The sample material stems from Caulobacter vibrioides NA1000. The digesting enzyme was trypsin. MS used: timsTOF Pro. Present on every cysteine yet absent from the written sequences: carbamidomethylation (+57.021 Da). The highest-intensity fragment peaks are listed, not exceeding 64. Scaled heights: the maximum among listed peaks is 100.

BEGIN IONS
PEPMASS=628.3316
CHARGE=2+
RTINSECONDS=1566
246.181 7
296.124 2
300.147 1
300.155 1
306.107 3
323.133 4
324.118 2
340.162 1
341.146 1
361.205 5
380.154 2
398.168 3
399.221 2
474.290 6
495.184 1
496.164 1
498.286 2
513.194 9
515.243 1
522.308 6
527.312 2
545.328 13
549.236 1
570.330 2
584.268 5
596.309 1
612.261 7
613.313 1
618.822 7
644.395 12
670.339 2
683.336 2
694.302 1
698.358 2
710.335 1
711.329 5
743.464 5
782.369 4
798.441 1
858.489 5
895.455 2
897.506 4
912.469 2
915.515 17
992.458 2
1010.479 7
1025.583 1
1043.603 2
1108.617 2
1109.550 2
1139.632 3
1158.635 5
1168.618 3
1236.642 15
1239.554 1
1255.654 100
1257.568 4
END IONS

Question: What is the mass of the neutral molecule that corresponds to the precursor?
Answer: The expression (m/z − 1.00728) × 2 evaluates to 1254.649 Da.

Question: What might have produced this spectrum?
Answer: N[Ammonia-loss]DKGDVVALDVK
Certainty: fairly high

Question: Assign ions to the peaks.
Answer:
y2	246.181
internal ALD	300.155
b3-H2O	323.133
b3-NH3	324.118
b3	341.146
y3	361.205
b4-H2O	380.154
b4	398.168
internal VALD	399.221
y4	474.290
b5-H2O	495.184
b5-NH3	496.164
b5	513.194
y10^2+	522.308
y5-H2O	527.312
y5	545.328
a6	584.268
b6	612.261
y6	644.395
a7	683.336
b7-NH3	694.302
b7	711.329
y7	743.464
b8	782.369
y8	858.489
b9	895.455
y9-H2O	897.506
y9	915.515
b10-H2O	992.458
b10	1010.479
y10-H2O	1025.583
y10	1043.603
b11	1109.550
y11	1158.635
prec	1255.654

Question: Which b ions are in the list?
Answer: b3, b4, b5, b6, b7, b8, b9, b10 and b11.

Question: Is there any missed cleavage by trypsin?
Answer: It contains 1, located after K3.

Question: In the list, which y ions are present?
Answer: y2, y3, y4, y5, y6, y7, y8, y9, y10 and y11.

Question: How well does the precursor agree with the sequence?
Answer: The error is +2.4 ppm relative to the theoretical m/z of 628.3301.